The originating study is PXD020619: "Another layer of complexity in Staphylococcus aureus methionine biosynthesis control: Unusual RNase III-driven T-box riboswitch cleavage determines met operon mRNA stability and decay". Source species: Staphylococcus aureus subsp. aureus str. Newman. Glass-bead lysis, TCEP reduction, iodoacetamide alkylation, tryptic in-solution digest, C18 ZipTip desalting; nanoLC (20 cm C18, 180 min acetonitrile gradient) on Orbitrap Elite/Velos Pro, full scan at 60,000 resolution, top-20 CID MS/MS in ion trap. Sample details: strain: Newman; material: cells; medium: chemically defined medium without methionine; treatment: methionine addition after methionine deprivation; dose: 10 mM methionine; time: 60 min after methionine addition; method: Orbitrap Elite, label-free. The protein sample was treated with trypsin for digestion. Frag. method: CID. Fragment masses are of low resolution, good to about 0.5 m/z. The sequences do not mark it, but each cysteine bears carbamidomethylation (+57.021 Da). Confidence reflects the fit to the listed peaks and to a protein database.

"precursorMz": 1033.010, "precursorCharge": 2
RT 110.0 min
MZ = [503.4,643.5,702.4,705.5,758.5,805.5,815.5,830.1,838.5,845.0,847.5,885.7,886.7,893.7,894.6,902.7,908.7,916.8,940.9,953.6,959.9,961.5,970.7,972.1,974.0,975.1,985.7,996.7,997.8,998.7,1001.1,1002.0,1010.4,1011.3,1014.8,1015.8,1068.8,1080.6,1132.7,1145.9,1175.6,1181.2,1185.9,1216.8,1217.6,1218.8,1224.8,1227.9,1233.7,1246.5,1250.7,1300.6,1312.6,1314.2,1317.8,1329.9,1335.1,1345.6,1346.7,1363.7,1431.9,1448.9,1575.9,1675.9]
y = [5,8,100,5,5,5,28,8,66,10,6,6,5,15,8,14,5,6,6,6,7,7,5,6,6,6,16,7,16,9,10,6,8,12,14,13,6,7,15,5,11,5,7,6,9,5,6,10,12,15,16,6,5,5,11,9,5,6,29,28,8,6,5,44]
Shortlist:
- NFQPM(ox)NANFGLLPSLETR: firm, 99%
Molecular formula: C91H141N25O28S
Calculated monoisotopic mass: 2064.0099 Da
Matched intensity: 53%
Species: Staphylococcus aureus
Neutral mass: 2064.005 Da
Peak assignments:
m/z 702.4: y6
m/z 815.5: y7
m/z 838.5: y15^2
m/z 893.7: y16-H2O^2
m/z 902.7: y16^2
m/z 985.7: y9
m/z 1080.6: b9
m/z 1132.7: y10
m/z 1250.7: b11
m/z 1300.6: y12-NH3
m/z 1317.8: y12
m/z 1345.6: b12-H2O
m/z 1346.7: b12-NH3
m/z 1363.7: b12
m/z 1431.9: y13
m/z 1675.9: y15